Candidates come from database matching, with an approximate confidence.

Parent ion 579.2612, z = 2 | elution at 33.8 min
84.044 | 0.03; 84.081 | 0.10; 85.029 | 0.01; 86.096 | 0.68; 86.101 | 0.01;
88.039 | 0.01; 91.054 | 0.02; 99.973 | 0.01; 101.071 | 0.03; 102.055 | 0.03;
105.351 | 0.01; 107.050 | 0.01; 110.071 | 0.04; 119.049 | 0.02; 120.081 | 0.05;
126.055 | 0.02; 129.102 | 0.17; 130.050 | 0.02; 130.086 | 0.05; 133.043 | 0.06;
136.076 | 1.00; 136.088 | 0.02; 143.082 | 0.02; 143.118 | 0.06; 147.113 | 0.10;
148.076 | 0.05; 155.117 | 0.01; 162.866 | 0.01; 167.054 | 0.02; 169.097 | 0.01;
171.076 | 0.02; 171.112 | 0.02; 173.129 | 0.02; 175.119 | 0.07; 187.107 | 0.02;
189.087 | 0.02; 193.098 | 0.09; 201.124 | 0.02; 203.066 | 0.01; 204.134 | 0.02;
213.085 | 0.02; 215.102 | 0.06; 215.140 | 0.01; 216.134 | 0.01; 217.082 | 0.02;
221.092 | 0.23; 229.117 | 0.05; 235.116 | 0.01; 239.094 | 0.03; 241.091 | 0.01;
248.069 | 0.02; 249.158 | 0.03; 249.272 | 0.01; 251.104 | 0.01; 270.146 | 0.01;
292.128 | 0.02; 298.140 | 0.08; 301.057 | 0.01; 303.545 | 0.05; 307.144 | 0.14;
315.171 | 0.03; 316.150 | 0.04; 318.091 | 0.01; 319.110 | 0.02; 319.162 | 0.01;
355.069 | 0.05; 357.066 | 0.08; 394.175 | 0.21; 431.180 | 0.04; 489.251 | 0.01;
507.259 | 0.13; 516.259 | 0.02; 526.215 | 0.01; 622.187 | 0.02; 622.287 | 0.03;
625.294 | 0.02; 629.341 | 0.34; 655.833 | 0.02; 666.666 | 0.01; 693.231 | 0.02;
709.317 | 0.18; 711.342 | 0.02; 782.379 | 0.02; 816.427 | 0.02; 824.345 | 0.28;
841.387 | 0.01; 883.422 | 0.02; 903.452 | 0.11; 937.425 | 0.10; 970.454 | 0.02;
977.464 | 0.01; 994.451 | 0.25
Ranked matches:
1. YGLDSDLSC(+57.02)K - 0.99
Formula: C48H76N12O19S
Calculated mass: 1156.5070 Da
Matched intensity: 70%
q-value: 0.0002
Protein: Pigment epithelium-derived factor (SERPINF1, P36955)
Position in protein: 253-262
Taxon: Homo sapiens
Peaks accounted for: 84.081 imm K-NH3; 86.096 imm L/I; 88.039 imm D; 129.102 y1-H2O+; 130.086 y1-NH3+; 133.043 imm C(cam); 136.076 imm Y; 143.118 int GL-CO; 147.113 y1+; 171.112 int GL; 173.129 int LS-CO; 193.098 a2+; 201.124 int LS; 203.066 int DS; 221.092 b2+; 229.117 int LD; 248.069 int SC(+57.02); 298.140 int LDS-H2O; 307.144 y2+; 316.150 int LDS; 318.091 int DSD; 394.175 y3+; 431.180 int LDSD; 489.251 y4-H2O+; 507.259 y4+; 622.287 y5+; 709.317 y6+; 824.345 y7+; 937.425 y8+; 994.451 y9+

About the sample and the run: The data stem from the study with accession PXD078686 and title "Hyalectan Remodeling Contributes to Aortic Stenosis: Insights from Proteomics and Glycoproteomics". Taxonomy: Homo sapiens. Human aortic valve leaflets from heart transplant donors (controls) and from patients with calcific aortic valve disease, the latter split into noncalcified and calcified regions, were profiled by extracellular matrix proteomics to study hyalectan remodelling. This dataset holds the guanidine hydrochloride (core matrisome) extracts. Digested with trypsin. Fragment spectra were generated by HCD and measured on Q Exactive HF.